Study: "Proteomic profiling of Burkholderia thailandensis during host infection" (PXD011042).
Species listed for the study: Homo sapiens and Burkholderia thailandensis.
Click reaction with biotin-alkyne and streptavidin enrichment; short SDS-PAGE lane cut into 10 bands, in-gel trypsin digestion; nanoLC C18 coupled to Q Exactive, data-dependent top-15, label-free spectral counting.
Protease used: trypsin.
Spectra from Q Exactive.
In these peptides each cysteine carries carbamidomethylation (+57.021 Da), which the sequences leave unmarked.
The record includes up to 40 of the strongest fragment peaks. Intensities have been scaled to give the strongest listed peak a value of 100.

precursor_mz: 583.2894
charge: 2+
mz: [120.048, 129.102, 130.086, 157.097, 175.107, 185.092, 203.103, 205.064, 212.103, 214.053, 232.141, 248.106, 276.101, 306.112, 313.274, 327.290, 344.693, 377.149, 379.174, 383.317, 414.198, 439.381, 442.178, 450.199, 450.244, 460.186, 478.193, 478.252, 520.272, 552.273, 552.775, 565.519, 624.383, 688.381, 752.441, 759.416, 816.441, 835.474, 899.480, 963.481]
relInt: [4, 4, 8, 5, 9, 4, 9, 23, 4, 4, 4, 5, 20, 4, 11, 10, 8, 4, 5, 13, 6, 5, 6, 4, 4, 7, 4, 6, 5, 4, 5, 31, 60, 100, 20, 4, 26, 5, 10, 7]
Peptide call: TTM(ox)GAPIVM(ox)GR (0.99)
Modifications: oxidation on M3 and oxidation on M9
Molecular formula: C47H84N14O16S2
Precursor error: +1.0 ppm
Share of listed intensity explained: 72%
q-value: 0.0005
Source protein: Dihydrofolate reductase (C7S16_1590, A0AAW9D207)
Residues the ladder does not order: P6-I7, G10-R11
Identified fragments: 688.381 = y6, 624.383 = y6-64, 816.441 = y8, 205.064 = internal M(ox)G, 752.441 = y8-64, 276.101 = internal M(ox)GA, 899.480 = y9-64, 175.107 = a2, 203.103 = b2, 344.693 = y6^2+, 963.481 = y9, 460.186 = b5-18, 478.252 = y4, 414.198 = b5-64, 379.174 = y3, 185.092 = b2-18, 450.199 = a5, 759.416 = y7, 377.149 = internal TM(ox)GA, 232.141 = y2, 478.193 = b5, 306.112 = internal TM(ox)G